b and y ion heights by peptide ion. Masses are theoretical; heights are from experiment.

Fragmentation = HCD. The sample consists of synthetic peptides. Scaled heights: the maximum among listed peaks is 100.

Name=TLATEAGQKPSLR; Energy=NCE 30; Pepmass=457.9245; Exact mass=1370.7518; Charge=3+
ProductMz	Relative	Ion
175.119	6.38	y1
215.139	15.71	b2
286.176	1.95	b3
393.235	5.57	y7^2+
428.754	23.52	y8^2+
472.288	34.52	y4
493.275	12.18	y9^2+
543.799	27.27	y10^2+
579.317	100.00	y11^2+
600.383	10.04	y5
635.859	15.98	y12^2+
728.441	3.57	y6
785.463	17.24	y7
856.500	10.27	y8
985.543	5.32	y9

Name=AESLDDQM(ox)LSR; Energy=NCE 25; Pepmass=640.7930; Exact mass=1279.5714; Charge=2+
ProductMz	Relative	Ion
175.119	11.31	y1
201.087	66.65	b2
262.151	24.13	y2
288.119	40.36	b3
325.668	0.39	y5^2+
375.235	14.00	y3
401.203	4.80	b4
440.695	5.46	y7^2+
497.237	11.29	y8^2+
516.230	7.70	b5
522.270	15.10	y4
540.753	47.61	y9^2+
605.274	5.84	y10^2+
631.257	3.14	b6
650.329	18.64	y5
759.316	1.57	b7
765.356	33.69	y6
880.383	100.00	y7
906.351	2.35	b8
993.467	23.58	y8
1019.435	1.96	b9
1080.499	62.99	y9
1106.467	1.01	b10
1209.542	0.42	y10

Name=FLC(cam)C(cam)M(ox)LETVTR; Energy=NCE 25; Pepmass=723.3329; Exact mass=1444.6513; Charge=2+
ProductMz	Relative	Ion
175.119	4.03	y1
261.160	11.49	b2
276.167	11.13	y2
375.235	5.52	y3
421.190	15.86	b3
476.283	15.99	y4
513.241	2.83	y8^2+
593.257	100.00	y9^2+
605.325	14.92	y5
649.799	14.03	y10^2+
718.409	10.04	y6
728.256	3.31	b5
841.341	3.23	b6
865.445	11.52	y7
970.383	4.91	b7
1025.475	28.49	y8
1071.431	1.49	b8
1170.499	0.95	b9
1185.506	31.32	y9

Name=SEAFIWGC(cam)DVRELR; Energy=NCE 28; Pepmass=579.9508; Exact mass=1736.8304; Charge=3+
ProductMz	Relative	Ion
175.119	3.12	y1
217.082	38.99	b2
288.119	27.95	b3
288.203	9.49	y2
336.711	6.45	y5^2+
394.225	0.56	y6^2+
435.187	8.48	b4
474.240	1.46	y7^2+
502.751	25.44	y8^2+
548.271	2.43	b5
573.347	0.88	y4
595.790	97.61	y9^2+
652.332	65.87	y10^2+
672.415	3.41	y5
725.867	54.83	y11^2+
734.351	0.50	b6
761.385	100.00	y12^2+
825.906	2.62	y13^2+

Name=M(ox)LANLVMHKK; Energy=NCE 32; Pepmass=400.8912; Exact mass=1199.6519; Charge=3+
ProductMz	Relative	Ion
147.113	91.99	y1
206.637	5.73	y3^2+
261.127	21.35	b2
275.208	57.81	y2
321.691	6.43	y5^2+
332.164	11.96	b3
378.233	6.48	y6^2+
412.267	59.91	y3
435.255	11.91	y7^2+
446.207	17.69	b4
470.773	16.75	y8^2+
543.307	100.00	y4
559.291	20.03	b5
642.376	37.43	y5
658.359	9.71	b6
755.460	12.07	y6
869.503	6.24	y7

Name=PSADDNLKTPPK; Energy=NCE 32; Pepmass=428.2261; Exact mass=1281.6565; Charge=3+
ProductMz	Relative	Ion
147.113	36.35	y1
171.113	12.04	y3^2+
185.092	19.41	b2
244.166	46.07	y2
256.129	4.63	b3
341.218	100.00	y3
342.226	15.31	y6^2+
399.248	8.09	y7^2+
421.206	5.26	b8^2+
442.266	34.30	y4
456.761	12.23	y8^2+
471.730	30.47	b9^2+
486.183	18.16	b5
514.275	23.39	y9^2+
520.256	20.03	b10^2+
549.793	28.27	y10^2+
570.361	16.19	y5
593.309	48.85	y11^2+
600.226	13.38	b6
683.445	7.34	y6
713.310	6.32	b7
797.488	7.33	y7
841.405	7.86	b8
912.515	5.54	y8
942.453	6.32	b9
1027.542	10.25	y9

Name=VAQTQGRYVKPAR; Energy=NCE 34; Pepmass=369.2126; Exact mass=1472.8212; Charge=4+
ProductMz	Relative	Ion
171.113	7.50	b2
172.108	7.87	y3^2+
175.119	37.38	y1
246.156	5.77	y2
343.209	48.49	y3
392.560	2.89	y10^3+
471.304	13.09	y4
473.783	24.04	y8^2+
537.812	27.32	y9^2+
566.317	3.51	b10^2+
588.336	100.00	y10^2+
652.365	8.47	y11^2+
733.436	8.43	y6